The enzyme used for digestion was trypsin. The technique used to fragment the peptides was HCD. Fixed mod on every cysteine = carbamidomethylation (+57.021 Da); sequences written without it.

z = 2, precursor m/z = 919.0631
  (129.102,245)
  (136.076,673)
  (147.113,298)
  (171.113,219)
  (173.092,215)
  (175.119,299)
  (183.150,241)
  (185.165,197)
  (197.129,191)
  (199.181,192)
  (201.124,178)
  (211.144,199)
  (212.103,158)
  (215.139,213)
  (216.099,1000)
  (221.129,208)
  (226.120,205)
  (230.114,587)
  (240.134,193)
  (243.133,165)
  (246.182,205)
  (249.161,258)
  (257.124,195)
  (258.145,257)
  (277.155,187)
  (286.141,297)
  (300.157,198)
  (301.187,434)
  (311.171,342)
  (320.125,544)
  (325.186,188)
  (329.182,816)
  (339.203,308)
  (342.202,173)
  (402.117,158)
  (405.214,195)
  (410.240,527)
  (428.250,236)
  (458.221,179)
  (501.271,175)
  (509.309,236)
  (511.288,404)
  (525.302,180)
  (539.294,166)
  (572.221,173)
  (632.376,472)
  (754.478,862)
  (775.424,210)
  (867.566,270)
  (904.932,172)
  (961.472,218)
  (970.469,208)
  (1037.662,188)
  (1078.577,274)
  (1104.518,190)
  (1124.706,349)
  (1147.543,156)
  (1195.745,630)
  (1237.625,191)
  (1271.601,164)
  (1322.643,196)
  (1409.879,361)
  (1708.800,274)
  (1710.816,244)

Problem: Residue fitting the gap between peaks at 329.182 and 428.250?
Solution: Observed 99.068, residue mass 99.068, matched to valine (V).

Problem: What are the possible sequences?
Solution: TAGVVTIASGILPQLAVVK (confidence 99%)

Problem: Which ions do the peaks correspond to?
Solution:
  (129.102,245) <y1-18>
  (136.076,673) <?>
  (147.113,298) <y1>
  (171.113,219) <?>
  (173.092,215) <b2>
  (175.119,299) <?>
  (183.150,241) <?>
  (185.165,197) <?>
  (197.129,191) <?>
  (199.181,192) <?>
  (201.124,178) <?>
  (211.144,199) <?>
  (212.103,158) <b3-18>
  (215.139,213) <?>
  (216.099,1000) <internal ASG>
  (221.129,208) <?>
  (226.120,205) <?>
  (230.114,587) <b3>
  (240.134,193) <internal SGI-18>
  (243.133,165) <?>
  (246.182,205) <y2>
  (249.161,258) <?>
  (257.124,195) <?>
  (258.145,257) <internal SGI>
  (277.155,187) <?>
  (286.141,297) <?>
  (300.157,198) <?>
  (301.187,434) <a4>
  (311.171,342) <b4-18>
  (320.125,544) <?>
  (325.186,188) <?>
  (329.182,816) <b4>
  (339.203,308) <internal LPQ>
  (342.202,173) <?>
  (402.117,158) <?>
  (405.214,195) <?>
  (410.240,527) <b5-18>
  (428.250,236) <b5>
  (458.221,179) <?>
  (501.271,175) <?>
  (509.309,236) <internal PQLAV>
  (511.288,404) <b6-18>
  (525.302,180) <?>
  (539.294,166) <?>
  (572.221,173) <?>
  (632.376,472) <?>
  (754.478,862) <y7>
  (775.424,210) <?>
  (867.566,270) <y8>
  (904.932,172) <?>
  (961.472,218) <?>
  (970.469,208) <?>
  (1037.662,188) <?>
  (1078.577,274) <?>
  (1104.518,190) <?>
  (1124.706,349) <y11>
  (1147.543,156) <?>
  (1195.745,630) <y12>
  (1237.625,191) <?>
  (1271.601,164) <?>
  (1322.643,196) <?>
  (1409.879,361) <y14>
  (1708.800,274) <?>
  (1710.816,244) <?>

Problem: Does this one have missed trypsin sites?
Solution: None present.

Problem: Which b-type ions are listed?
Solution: b2, b3, b4 and b5.

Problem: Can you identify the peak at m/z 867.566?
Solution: You are looking at y8 at m/z 867.566, which corresponds to the last 8 residues (LPQLAVVK), charge 1+.

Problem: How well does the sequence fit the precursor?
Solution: The theoretical value, m/z 919.0615, yields a relative error of +1.7 ppm.